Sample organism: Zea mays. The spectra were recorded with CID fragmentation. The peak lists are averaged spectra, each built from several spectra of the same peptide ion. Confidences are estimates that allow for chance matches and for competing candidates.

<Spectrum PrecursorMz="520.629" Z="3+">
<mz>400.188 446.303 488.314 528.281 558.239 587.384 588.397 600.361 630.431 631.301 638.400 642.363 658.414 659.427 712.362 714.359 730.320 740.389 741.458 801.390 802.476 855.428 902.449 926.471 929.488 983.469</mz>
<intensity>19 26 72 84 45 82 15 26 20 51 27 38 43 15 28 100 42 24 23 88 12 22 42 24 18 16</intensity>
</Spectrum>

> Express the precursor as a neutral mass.
1558.865 Da, calculated as (m/z − 1.00728) × 3.

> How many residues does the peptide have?
It contains 13 residues.

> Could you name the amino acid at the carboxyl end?
Lysine [K].

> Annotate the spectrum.
488.31 -> b4+; 528.28 -> y4+; 558.24 -> int(SWFH); 587.38 -> b5+; 588.40 -> b5+ 13C; 630.43 -> a6+; 658.41 -> b6+; 659.43 -> b6+ 13C; 714.36 -> y5+; 741.46 -> b7-H2O+; 801.39 -> y6+; 902.45 -> y7+

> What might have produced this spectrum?
KFIVVATSWFHPK
Confidence: very high, 99%

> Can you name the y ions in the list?
y4, y5, y6 and y7.

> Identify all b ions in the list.
b4, b5 and b6.

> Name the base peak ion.
m/z: 714.359 | Ion: y5+ | Description: the last 5 residues (WFHPK), charge 1+

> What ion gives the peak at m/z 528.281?
Ion: y4+. m/z: 528.281. Corresponds to the last 4 residues (FHPK), charge 1+.